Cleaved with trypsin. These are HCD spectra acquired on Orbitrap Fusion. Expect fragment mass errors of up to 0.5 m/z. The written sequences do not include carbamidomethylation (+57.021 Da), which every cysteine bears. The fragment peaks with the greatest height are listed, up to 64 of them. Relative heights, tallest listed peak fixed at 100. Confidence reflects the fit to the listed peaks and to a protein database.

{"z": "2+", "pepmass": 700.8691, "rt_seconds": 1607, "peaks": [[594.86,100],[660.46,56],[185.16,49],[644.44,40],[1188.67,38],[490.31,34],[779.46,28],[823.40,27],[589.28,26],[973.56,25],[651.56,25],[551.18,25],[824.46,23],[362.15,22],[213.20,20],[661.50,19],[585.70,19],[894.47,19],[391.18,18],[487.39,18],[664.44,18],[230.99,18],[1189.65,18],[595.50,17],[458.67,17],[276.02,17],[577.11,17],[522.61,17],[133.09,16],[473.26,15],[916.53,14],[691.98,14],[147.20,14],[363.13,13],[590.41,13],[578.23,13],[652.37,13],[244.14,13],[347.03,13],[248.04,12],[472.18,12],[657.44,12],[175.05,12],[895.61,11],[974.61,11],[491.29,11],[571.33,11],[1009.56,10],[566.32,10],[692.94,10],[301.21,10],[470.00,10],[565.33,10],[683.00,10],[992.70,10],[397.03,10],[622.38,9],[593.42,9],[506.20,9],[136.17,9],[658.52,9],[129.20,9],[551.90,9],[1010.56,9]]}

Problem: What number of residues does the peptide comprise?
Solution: 14 residues.

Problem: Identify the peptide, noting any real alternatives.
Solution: IVSGAGHDAAYIAR - 0.99

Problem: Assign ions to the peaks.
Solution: y1 = 175.05, y5 = 593.42, y6 = 664.44, y7 = 779.46, y8 = 916.53, y9 = 973.56, y9++ = 487.39, y12 = 1188.67, y12++ = 594.86, y13++ = 644.44, b2 = 213.20, b7 = 622.38, a2 = 185.16, parent-H2O++ = 691.98, immonium Y = 136.17, y9 isotope = 974.61, y12 isotope = 1189.65

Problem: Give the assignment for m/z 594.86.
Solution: m/z 594.86, ion y12++, the last 12 residues (SGAGHDAAYIAR), charge 2+.

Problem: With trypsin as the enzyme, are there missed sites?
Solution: Zero missed sites.

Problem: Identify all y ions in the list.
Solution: y1, y5, y6, y7, y8, y9, y12 and y13.

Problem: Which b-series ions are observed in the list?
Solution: b2 and b7.